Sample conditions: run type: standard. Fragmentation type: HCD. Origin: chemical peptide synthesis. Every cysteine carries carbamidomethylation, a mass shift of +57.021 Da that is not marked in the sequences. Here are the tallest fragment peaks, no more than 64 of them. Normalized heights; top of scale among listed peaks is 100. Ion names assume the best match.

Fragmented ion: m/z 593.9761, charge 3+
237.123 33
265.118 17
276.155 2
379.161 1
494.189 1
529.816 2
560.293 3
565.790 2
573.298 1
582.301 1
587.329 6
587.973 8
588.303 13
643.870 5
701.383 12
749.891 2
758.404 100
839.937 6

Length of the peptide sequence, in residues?
Peptide length = 15 residues.

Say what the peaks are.
  276.16 y2
  529.82 y9 2+
  587.33 y10 2+
  643.87 y11 2+
  701.38 y12 2+
  758.40 y13 2+
  839.94 y14 2+
  560.29 y14 3+
  265.12 b2
  379.16 b3
  494.19 b4
  749.89 y13-NH3 2+
  237.12 a2
  587.97 p-H2O 3+
  588.30 p-NH3 3+

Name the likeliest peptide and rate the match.
TYNDIDAVTRLLEEK
Confidence in the match: secure, 99%